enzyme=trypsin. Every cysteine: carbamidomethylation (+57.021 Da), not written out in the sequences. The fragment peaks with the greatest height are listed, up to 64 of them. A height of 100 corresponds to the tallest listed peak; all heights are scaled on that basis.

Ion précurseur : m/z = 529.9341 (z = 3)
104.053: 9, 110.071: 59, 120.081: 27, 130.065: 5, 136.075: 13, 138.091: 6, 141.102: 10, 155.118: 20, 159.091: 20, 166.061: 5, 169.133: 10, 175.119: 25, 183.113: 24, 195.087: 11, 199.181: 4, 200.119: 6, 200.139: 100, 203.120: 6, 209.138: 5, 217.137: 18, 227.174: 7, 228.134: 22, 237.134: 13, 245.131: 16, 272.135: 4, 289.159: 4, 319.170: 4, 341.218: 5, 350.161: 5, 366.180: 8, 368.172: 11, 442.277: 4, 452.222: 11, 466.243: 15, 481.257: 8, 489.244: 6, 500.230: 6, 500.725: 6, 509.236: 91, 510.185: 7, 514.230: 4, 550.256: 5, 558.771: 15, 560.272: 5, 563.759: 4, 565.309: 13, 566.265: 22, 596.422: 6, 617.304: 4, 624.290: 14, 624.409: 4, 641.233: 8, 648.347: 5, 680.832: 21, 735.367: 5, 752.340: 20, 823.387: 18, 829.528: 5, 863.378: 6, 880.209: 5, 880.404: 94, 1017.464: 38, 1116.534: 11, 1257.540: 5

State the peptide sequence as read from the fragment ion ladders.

With a charge of 3+, the precursor at m/z 529.9341 amounts to 1586.780 Da as a neutral molecule.

The y-ion series, read from the C-terminus, with a start of 19.018 (water plus a proton):
y1 175.119: +156.101 = R
y2 289.159: +114.040 = N
y3 452.222: +163.063 = Y
y4 566.265: +114.043 = N
y5 752.340: +186.075 = W
y6 823.387: +71.047 = A
y7 880.404: +57.017 = G
y8 1017.464: +137.060 = H
y9 1116.534: +99.070 = V
Remaining mass between the last y ion and MH+: 471.25 = an unresolved gap

Stepping through the b ions from the N-terminus, beginning from a proton (1.007):
b2 228.134: +227.127 = a gap that may be A + R, or L/I + N, or Q + V (this step gives no order)
b3 341.218: +113.084 = L/I

Across the two ladders, b 341.218 to the complement of y 1116.534: 131.04 = M

What the steps support is [gap 227.127]LMVHGAWNYNR; they leave the rest open. Mass does not tell L from I, so L stands for either.

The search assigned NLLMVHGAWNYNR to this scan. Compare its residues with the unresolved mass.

227.127 = NL (calculated 227.127)
Total: 1586.778 Da calculated, 1586.780 Da from the precursor.

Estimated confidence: almost certain, 99%
Peaks accounted for:
175.119 → y1+
289.159 → y2+
452.222 → y3+
566.265 → y4+
752.340 → y5+
823.387 → y6+
880.404 → y7+
1017.464 → y8+
509.236 → y8++
1116.534 → y9+
558.771 → y9++
624.290 → y10++
680.832 → y11++
228.134 → b2+
341.218 → b3+
272.135 → y2-NH3+
863.378 → y7-NH3+
500.725 → y8-NH3++
550.256 → y9-NH3++
560.272 → b10-NH3++
200.139 → a2+
195.087 → int(HG)
199.181 → int(LL-CO)
209.138 → int(VH-CO)
217.137 → int(LM-CO)
227.174 → int(LL)
237.134 → int(VH)
245.131 → int(LM)
368.172 → int(MVH)
481.257 → int(LMVH)
104.053 → Imm-M
110.071 → Imm-H
136.075 → Imm-Y
159.091 → Imm-W